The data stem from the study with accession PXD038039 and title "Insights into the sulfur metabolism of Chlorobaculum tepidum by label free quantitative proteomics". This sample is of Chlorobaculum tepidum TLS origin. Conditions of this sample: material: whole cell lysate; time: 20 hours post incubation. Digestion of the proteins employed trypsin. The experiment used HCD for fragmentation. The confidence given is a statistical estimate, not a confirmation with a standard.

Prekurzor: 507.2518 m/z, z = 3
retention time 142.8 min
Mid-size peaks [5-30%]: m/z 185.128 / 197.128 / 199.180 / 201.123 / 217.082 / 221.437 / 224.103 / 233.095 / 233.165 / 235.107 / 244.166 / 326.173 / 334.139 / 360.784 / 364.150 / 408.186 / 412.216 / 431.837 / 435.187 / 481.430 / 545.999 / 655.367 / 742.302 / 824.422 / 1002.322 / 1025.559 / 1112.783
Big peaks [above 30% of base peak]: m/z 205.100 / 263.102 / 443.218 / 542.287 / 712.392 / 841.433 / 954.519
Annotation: {"y3": 443.218, "y4": 542.287, "y5": 655.367, "y6": 712.392, "y7": 841.433, "y8": 954.519, "y9": 1025.559, "b2": 233.095, "y7-H2O^2": 412.216, "a2": 205.100, "internal-AI": 185.128, "internal-TD": 217.082, "internal-DF-CO": 235.107, "internal-DF": 263.102, "internal-DFA": 334.139, "internal-TDF": 364.150, "internal-TDFA": 435.187}
Possible sequences:
1. MTDFAIEGLVHMR: 0.99
Mods: none
Precursor error: +0.8 ppm
Matched intensity: 74%
Bond coverage: 8 of 12
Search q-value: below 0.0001
From protein: Ribonuclease R (rnr, Q8KF23)
Location: 658-670
Taxon: Chlorobaculum tepidum
Residues whose order the peaks leave open: M1-T2, D3-F4, H11-R13